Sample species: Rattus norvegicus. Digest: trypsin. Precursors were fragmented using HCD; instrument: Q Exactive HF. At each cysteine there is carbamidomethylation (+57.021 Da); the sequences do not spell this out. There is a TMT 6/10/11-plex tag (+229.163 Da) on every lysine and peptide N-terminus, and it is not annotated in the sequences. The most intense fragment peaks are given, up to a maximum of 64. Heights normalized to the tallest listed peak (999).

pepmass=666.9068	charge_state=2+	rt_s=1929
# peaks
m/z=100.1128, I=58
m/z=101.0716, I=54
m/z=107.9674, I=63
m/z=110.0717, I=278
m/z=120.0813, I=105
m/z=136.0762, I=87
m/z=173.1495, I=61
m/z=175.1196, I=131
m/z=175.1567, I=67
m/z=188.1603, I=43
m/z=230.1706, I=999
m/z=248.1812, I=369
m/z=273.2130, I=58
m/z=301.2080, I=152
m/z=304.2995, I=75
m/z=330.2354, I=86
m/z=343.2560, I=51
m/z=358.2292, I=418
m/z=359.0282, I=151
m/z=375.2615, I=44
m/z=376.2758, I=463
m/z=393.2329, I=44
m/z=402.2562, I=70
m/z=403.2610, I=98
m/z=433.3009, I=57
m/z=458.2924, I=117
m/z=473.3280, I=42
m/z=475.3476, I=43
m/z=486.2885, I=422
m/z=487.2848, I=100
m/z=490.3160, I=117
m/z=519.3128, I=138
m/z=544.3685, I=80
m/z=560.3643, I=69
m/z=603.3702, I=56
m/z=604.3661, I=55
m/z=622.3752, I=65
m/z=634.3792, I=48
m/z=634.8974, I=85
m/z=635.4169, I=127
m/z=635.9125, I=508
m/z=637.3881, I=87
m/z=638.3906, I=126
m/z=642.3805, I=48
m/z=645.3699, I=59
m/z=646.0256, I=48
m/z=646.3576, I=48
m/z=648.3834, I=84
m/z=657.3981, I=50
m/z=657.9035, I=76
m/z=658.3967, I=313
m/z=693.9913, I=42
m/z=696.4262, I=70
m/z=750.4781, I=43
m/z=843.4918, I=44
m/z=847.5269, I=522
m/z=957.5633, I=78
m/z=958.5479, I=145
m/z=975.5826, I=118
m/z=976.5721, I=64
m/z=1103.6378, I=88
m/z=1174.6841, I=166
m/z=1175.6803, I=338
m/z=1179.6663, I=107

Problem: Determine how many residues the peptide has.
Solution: A total of 7 residues.

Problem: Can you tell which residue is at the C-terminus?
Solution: It is lysine (K).

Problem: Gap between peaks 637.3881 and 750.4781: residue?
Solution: The step is 113.0900; leucine or isoleucine (L/I) has residue mass 113.0841 and matches it.

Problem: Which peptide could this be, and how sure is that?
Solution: QQPLFNK - very strong

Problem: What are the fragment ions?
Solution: 376.2758 (y1) | 490.3160 (y2) | 637.3881 (y3) | 750.4781 (y4) | 847.5269 (y5) | 975.5826 (y6) | 358.2292 (b1) | 486.2885 (b2) | 696.4262 (b4) | 843.4918 (b5) | 958.5479 (y6-NH3) | 330.2354 (a1) | 458.2924 (a2) | 657.9035 (precursor-H2O²⁺) | 658.3967 (precursor-NH3²⁺) | 101.0716 (immonium Q) | 120.0813 (immonium F) | 230.1706 (whole tag)

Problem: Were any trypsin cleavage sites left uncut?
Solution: No missed sites.

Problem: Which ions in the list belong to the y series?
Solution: y1, y2, y3, y4, y5 and y6.